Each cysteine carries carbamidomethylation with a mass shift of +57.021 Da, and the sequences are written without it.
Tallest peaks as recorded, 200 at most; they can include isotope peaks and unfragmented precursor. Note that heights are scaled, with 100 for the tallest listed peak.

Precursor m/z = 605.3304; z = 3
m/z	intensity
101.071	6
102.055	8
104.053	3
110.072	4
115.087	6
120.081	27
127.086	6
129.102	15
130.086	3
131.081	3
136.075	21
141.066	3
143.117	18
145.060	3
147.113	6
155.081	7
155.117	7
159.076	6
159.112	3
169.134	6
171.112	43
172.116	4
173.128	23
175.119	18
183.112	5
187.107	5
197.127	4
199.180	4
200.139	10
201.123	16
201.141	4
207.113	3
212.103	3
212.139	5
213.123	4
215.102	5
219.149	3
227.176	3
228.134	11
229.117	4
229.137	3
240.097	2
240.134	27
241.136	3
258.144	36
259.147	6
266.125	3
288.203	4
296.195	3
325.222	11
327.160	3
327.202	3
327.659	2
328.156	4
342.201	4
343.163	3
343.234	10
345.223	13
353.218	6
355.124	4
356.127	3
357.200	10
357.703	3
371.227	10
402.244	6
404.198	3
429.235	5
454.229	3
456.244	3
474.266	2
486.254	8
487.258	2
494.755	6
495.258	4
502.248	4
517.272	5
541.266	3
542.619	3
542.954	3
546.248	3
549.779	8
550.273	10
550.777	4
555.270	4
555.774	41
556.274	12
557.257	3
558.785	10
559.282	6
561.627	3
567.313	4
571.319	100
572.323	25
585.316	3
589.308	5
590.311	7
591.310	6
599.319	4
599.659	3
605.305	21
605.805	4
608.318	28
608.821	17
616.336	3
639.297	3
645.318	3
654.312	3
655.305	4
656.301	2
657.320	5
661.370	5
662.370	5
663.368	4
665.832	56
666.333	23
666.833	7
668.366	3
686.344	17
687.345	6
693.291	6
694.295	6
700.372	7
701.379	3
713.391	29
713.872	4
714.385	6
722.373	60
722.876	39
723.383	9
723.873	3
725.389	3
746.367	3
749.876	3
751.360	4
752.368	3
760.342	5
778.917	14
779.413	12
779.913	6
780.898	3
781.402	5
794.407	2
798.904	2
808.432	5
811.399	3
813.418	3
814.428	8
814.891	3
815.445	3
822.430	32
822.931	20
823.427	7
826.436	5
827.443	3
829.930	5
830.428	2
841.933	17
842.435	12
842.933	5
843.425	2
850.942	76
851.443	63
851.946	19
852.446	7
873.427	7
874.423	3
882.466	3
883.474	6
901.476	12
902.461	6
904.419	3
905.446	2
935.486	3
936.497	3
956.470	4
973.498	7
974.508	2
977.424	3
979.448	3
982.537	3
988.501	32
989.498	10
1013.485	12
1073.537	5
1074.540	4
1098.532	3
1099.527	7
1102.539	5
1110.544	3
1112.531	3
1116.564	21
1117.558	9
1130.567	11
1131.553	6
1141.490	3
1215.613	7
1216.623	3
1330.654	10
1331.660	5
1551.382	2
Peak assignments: 175.12 -> y1; 288.20 -> y2; 345.22 -> y3; 474.27 -> y4; 571.32 -> y5; 686.34 -> y6; 901.48 -> y8; 988.50 -> y9; 494.76 -> y9 2+; 1116.56 -> y10; 558.79 -> y10 2+; 608.32 -> y11 2+; 1330.65 -> y12; 665.83 -> y12 2+; 722.37 -> y13 2+; 778.92 -> y14 2+; 822.43 -> y15 2+; 850.94 -> y16 2+; 171.11 -> b2; 258.14 -> b3; 371.23 -> b4; 1099.53 -> y10-NH3; 549.78 -> y10-H2O 2+; 550.27 -> y10-NH3 2+; 657.32 -> y12-NH3 2+; 813.42 -> y15-H2O 2+; 841.93 -> y16-H2O 2+; 240.13 -> b3-H2O; 353.22 -> b4-H2O; 143.12 -> a2; 343.23 -> a4; 599.32 -> prec-H2O 3+; 145.06 -> internal GS; 173.13 -> internal SL-CO; 183.11 -> internal SL-H2O; 187.11 -> internal DV-CO; 199.18 -> internal LL-CO; 200.14 -> internal VQ-CO; 201.12 -> internal SL; 215.10 -> internal DV; 227.18 -> internal LL; 228.13 -> internal VQ; 229.12 -> internal LD; 342.20 -> internal LLD; 429.24 -> internal SLLD; 456.24 -> internal LDVQ; 101.07 -> Imm-Q; 102.06 -> Imm-E; 172.12 -> b2 M+1; 229.14 -> internal VQ M+1; 241.14 -> b3-H2O M+1; 259.15 -> b3 M+1; 495.26 -> y9 2+ M+1; 550.78 -> y10-NH3 2+ M+1; 559.28 -> y10 2+ M+1; 572.32 -> y5 M+1; 608.82 -> y11 2+ M+1; 666.33 -> y12 2+ M+1; 666.83 -> y12 2+ M+2; 687.35 -> y6 M+1; 722.88 -> y13 2+ M+1; 723.38 -> y13 2+ M+2; 779.41 -> y14 2+ M+1; 779.91 -> y14 2+ M+2; 822.93 -> y15 2+ M+1; 823.43 -> y15 2+ M+2; 842.44 -> y16-H2O 2+ M+1; 842.93 -> y16-H2O 2+ M+2; 851.44 -> y16 2+ M+1; 851.95 -> y16 2+ M+2; 852.45 -> y16 2+ M+3; 989.50 -> y9 M+1; 1117.56 -> y10 M+1; 1331.66 -> y12 M+1
Best candidate: IGSLLDVQSSKDPEGLR (90%)
Molecular formula: C77H132N22O28
Monoisotopic mass: 1812.9581 Da
Mass error: +6.2 ppm
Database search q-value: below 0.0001
Neutral mass: 1812.969 Da
Residues the ladder does not order: S10-K11

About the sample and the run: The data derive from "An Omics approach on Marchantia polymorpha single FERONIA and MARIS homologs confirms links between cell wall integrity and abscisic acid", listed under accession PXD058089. The material is from Marchantia polymorpha. The sample: run type: fraction series; material: thallus with rhizoids; pooled conditions: Tak-1, Tak-2, Mpfer-1, Mpmri-1; extract: strong cation exchange fractionation; fraction: SCX fraction 8. Enzymatic digestion was performed using trypsin. Fragmentation was carried out by HCD, with Q Exactive Plus as the instrument.